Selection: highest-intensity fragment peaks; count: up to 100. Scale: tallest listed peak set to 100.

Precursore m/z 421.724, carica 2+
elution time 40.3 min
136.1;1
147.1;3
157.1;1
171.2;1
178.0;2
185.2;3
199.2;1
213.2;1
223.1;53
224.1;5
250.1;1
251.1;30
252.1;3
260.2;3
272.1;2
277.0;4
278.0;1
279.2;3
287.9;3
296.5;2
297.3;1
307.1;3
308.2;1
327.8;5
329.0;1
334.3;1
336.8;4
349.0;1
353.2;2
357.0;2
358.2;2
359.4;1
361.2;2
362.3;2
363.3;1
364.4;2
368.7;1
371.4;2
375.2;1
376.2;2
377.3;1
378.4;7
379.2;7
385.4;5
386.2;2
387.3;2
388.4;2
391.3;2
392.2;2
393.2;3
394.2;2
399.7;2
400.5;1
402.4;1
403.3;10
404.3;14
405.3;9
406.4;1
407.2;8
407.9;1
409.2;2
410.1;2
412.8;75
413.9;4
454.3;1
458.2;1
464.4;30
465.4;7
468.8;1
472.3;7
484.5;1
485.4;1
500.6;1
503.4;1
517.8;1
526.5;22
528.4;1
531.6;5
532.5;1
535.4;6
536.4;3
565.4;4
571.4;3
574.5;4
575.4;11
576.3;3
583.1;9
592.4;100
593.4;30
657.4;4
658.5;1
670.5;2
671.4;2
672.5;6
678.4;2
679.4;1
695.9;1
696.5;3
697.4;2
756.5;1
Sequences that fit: {"SYQGFLK": "99%"}
Calculated mass: 841.4334 Da
Share of listed intensity explained: 60%
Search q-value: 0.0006
Protein match: Protein translocase subunit SecY (prlA, A0AAX3H4F5)
Residues: 416-422
Precursor neutral mass: 841.433 Da
Order not shown by the fragments: S1-Y2
Interpreted peaks: 147.1 = y1 | 223.1 = a2 | 251.1 = b2 | 260.2 = y2 | 361.2 = b3-H2O | 407.2 = y3 | 412.8 = prec-H2O++ | 464.4 = y4 | 465.4 = y4 isotope | 575.4 = y5-NH3 | 576.3 = y5-NH3 isotope | 583.1 = b5 | 592.4 = y5 | 593.4 = y5 isotope | 696.5 = b6

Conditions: The specimen is from Clostridioides difficile 050-P50-2011. Conditions of this sample: material: cells (cytoplasmic proteome); genotype: wild type; treatment: low iron; dose: 0.2 µM iron; time: exponential growth phase; medium: Clostridium difficile minimal medium (CDMM). Proteolytic enzyme: trypsin. The peptide ions were fragmented by CID; the mass spectrometer was LTQ Orbitrap Elite. Fragments were measured at unit resolution, so match them within 0.5 m/z.